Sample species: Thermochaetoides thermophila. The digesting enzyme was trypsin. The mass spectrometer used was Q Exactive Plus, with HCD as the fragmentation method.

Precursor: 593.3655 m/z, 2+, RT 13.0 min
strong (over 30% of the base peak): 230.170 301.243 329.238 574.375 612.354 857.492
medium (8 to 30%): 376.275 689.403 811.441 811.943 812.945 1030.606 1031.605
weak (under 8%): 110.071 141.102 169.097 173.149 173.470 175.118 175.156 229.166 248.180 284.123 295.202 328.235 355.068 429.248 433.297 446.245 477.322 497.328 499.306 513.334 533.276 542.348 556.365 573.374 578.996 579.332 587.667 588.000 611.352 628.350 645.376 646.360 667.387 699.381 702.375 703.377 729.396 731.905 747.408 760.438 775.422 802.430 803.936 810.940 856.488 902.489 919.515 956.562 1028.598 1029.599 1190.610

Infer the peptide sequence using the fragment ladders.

Charge 2+ and m/z 593.3655 put the neutral mass of the precursor at 1184.716 Da.

The y ions, taken from the C-terminus, build up from water plus a proton (19.018):
y1 376.275: +357.257 = K(+229.16)
y2 477.322: +101.047 = T
y3 574.375: +97.053 = P
y4 689.403: +115.028 = D
y5 760.438: +71.035 = A
y6 857.492: +97.054 = P
From the final y ion to the whole peptide (MH+): 328.23 = V with the terminal +229.16

b ladder, read from the N-terminal end, beginning with a proton (1.007):
b1 329.238: +328.231 = V with the terminal +229.16
b3 497.328: +168.090 = tentatively A + P, order unknown
b4 612.354: +115.026 = D
Delta mass, final b ion to full peptide (MH+ minus water): 555.36 = residues not identified by this step

This spectrum was matched to (tmt)-VPADPTK(tmt), which has a computed mass of 1184.717 Da.

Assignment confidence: confident
Ion assignments: 376.275 y1, 477.322 y2, 574.375 y3, 689.403 y4, 760.438 y5, 857.492 y6, 429.248 y6++, 329.238 b1, 497.328 b3, 612.354 b4, 556.365 y3-H2O, 301.243 a1, 141.102 internal PA-CO, 169.097 internal PA, 284.123 internal PAD, 230.170 cleaved tag